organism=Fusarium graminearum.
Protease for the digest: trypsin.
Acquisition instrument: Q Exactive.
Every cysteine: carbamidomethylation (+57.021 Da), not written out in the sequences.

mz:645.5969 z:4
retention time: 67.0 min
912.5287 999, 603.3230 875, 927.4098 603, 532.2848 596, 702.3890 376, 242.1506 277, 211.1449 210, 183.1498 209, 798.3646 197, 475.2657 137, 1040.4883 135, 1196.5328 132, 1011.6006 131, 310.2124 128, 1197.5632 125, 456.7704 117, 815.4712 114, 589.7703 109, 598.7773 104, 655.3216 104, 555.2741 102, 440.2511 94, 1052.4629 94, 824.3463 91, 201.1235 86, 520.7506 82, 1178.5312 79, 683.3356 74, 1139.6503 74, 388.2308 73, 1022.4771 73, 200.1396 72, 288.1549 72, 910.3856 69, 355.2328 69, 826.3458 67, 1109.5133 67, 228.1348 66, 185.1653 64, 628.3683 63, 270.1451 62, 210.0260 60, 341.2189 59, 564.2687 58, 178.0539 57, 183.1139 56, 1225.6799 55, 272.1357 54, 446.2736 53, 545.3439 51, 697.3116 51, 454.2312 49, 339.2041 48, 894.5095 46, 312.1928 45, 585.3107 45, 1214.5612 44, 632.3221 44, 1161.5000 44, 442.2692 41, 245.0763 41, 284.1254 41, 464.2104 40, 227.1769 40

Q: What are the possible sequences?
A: {"TPIQDQDELSSLLQVPLVAGSVNR": "very strong"}

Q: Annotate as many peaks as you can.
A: 183.1139 -> internal LS-H2O | 183.1498 -> internal PI-CO | 200.1396 -> internal QV-CO | 201.1235 -> internal LS | 211.1449 -> internal PI | 227.1769 -> internal LL | 228.1348 -> internal QV | 242.1506 -> internal IQ | 245.0763 -> internal DE | 270.1451 -> internal LSS-H2O | 272.1357 -> y2-NH3 | 288.1549 -> internal LSS | 310.2124 -> internal VPL | 312.1928 -> b3 | 339.2041 -> internal PIQ | 341.2189 -> internal LQV | 355.2328 -> internal LLQ | 388.2308 -> y3 | 440.2511 -> b4 | 442.2692 -> internal SLLQ | 454.2312 -> internal PIQD | 456.7704 -> y9++ | 475.2657 -> y4 | 532.2848 -> y5 | 555.2741 -> b5 | 585.3107 -> y6-H2O | 603.3230 -> y6 | 683.3356 -> b6 | 697.3116 -> internal PIQDQD | 702.3890 -> y7 | 798.3646 -> b7 | 815.4712 -> y8 | 894.5095 -> y9-H2O | 910.3856 -> b8-NH3 | 912.5287 -> y9 | 927.4098 -> b8 | 1011.6006 -> y10 | 1022.4771 -> b9-H2O | 1040.4883 -> b9 | 1109.5133 -> b10-H2O | 1139.6503 -> y11 | 1196.5328 -> b11-H2O | 1214.5612 -> b11